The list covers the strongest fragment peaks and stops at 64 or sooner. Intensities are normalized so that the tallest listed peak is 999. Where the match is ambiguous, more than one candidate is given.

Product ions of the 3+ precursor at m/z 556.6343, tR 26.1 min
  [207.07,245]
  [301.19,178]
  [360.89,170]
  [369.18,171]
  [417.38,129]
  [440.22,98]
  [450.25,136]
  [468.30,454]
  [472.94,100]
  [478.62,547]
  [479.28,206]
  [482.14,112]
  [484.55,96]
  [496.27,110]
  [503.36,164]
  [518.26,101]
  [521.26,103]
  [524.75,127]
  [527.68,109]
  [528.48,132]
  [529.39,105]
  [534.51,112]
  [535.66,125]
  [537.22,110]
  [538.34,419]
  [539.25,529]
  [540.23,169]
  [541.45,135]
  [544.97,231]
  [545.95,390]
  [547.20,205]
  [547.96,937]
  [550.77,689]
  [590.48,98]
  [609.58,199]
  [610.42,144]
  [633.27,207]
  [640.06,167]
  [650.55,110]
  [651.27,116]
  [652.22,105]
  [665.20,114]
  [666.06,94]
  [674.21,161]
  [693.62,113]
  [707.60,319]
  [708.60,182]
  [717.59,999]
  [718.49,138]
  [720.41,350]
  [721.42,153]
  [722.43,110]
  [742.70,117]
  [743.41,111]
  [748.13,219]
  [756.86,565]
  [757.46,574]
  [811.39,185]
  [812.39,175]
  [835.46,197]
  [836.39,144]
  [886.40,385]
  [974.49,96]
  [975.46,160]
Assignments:
496.27  y4
633.27  y5
720.41  y6
360.89  y6^2
417.38  y7^2
545.95  y10^2
674.21  y12^2
717.59  y13^2
478.62  y13^3
450.25  b4
835.46  b8
518.26  b10^2
707.60  b13^2
756.86  b14^2
207.07  a2
550.77  prec-H2O^3
721.42  y6 13C
Top candidate: SFSQKGSLISHQLVH - 0.99
Molecular formula: C74H118N22O22
Calculated monoisotopic mass: 1666.8791 Da
Error: +1.2 ppm
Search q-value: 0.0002
Observed mass: 1666.881 Da
Stretches of unproven order: S1-F2, G6-L8, Q12-L13

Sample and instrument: Setup: Orbitrap Fusion ETD, CID. Fragment tolerance: 0.5 m/z. Sample: chemically synthesised peptides.